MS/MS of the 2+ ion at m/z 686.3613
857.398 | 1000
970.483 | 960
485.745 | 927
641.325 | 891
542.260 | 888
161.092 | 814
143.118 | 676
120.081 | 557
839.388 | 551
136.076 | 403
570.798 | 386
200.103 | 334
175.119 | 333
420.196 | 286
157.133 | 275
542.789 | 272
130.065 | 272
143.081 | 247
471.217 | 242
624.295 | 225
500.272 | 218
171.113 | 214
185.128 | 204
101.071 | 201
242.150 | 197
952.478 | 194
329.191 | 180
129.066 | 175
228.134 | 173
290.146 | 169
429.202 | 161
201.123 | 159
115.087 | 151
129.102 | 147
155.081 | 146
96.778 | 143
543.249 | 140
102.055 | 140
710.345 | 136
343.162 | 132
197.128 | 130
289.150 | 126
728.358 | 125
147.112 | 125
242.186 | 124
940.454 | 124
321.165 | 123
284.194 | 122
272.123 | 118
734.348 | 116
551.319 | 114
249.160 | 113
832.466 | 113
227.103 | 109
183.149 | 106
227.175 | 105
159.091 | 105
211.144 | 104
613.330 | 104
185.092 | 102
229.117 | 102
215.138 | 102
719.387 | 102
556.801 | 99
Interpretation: [Carbamidomethyl]-LGDQAVSELLGAAA
ID confidence: moderate, 80%
Peak identities:
  101.071 immonium Q
  102.055 immonium E
  129.066 int(GA)
  143.081 y2-H2O
  143.118 a1
  161.092 y2
  171.113 b1
  200.103 int(QA)
  227.175 int(LL)
  228.134 b2
  242.150 int(LGA)
  284.194 int(LLG)
  289.150 y4
  343.162 b3
  471.217 b4
  542.260 b5
  613.330 a6
  624.295 b6-NH3
  641.325 b6
  710.345 b7-H2O
  728.358 b7
  839.388 b8-H2O
  857.398 b8
  952.478 b9-H2O
  970.483 b9

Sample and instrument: Sample details: organism: Synechococcus; treatment: cyanophage infection. The sample was digested using trypsin. Spectra were recorded on Q Exactive using HCD fragmentation.